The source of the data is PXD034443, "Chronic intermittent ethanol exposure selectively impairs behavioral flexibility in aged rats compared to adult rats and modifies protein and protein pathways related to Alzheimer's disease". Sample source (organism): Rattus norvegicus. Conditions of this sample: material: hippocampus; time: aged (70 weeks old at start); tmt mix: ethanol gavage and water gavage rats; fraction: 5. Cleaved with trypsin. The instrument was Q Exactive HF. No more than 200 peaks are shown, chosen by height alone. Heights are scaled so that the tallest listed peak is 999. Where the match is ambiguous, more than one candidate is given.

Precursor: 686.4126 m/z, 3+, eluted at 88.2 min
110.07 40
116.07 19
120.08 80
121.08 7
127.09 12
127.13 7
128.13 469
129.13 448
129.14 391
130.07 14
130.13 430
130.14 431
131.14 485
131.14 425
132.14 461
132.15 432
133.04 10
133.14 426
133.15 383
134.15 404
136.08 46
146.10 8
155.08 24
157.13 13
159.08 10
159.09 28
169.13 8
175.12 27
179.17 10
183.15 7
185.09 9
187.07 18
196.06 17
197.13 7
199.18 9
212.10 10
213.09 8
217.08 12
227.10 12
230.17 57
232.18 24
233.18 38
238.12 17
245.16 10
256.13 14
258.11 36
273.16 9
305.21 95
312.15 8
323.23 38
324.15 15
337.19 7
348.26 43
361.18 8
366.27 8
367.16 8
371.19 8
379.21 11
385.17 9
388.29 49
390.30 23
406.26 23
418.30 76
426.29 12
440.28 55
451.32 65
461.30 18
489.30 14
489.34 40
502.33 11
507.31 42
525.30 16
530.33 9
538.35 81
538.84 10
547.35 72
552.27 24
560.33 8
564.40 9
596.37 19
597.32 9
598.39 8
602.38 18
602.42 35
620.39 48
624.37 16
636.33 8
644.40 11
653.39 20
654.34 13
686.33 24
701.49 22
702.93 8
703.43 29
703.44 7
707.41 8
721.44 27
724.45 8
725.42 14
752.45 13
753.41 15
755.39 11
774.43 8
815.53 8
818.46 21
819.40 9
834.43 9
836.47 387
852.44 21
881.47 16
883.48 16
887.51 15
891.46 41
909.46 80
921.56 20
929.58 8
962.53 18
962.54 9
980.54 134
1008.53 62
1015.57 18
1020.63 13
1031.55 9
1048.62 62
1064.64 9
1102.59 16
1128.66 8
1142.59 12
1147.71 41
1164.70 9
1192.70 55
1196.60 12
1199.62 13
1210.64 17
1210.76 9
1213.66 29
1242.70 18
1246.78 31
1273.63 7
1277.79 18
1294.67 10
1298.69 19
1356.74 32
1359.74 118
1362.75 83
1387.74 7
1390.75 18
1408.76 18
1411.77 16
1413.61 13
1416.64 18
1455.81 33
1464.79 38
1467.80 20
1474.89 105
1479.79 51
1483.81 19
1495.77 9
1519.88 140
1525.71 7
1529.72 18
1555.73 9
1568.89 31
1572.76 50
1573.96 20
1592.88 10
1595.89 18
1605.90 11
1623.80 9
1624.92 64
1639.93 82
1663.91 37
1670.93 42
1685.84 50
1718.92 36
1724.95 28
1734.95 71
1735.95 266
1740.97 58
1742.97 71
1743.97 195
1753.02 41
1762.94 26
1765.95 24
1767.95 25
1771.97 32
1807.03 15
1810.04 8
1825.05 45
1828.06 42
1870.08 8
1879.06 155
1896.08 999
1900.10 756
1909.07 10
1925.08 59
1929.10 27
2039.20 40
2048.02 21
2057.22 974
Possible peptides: unknown
Observed mass: 2056.216 Da